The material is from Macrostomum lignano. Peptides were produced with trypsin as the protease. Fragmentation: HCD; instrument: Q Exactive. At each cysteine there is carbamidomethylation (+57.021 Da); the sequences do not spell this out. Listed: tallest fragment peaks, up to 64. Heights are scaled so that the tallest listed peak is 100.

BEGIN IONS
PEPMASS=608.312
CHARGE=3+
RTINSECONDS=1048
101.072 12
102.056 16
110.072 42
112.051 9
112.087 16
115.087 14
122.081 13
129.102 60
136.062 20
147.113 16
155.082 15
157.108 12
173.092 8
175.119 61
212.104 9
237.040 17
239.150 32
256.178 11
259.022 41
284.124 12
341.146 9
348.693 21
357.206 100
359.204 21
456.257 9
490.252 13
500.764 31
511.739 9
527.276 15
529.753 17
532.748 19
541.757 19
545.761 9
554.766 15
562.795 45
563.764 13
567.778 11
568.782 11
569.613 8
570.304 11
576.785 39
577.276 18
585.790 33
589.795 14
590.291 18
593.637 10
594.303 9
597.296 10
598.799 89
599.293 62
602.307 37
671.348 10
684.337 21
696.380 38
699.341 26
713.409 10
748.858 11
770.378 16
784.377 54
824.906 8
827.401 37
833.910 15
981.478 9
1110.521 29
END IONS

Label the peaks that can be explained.
175.119 y1 +R; 359.204 y3 +PS; 713.409 y6 +PTR; 357.206 y6++; 527.276 y10++; 562.795 y11++ +A; 684.337 y13++ +NE; 748.858 y14++ +E; 784.377 y15++ +A; 256.178 b2 +VR; 456.257 b4 +AE; 570.304 b5 +N; 699.341 b6 +E; 770.378 b7 +A; 827.401 b8 +G; 981.478 b10 +PG; 1110.521 b11 +E; 824.906 b16++; 157.108 y1-H2O; 696.380 y6-NH3; 348.693 y6-NH3++; 490.252 y9-NH3++; 239.150 b2-NH3; 671.348 a6; 602.307 prec-H2O+++; 155.082 int. GP; 212.104 int. GPG; 284.124 int. PGE; 341.146 int. GPGE; 102.056 imm. E; 112.087 imm. R-NH3

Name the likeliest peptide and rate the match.
VRAENEAGPGEPTRPSR (confidence 99%)

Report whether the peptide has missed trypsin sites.
1 in total, after R2.

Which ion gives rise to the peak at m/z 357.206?
m/z 357.206 is assigned as y6++, that is, the last 6 residues (PTRPSR), charge 2+.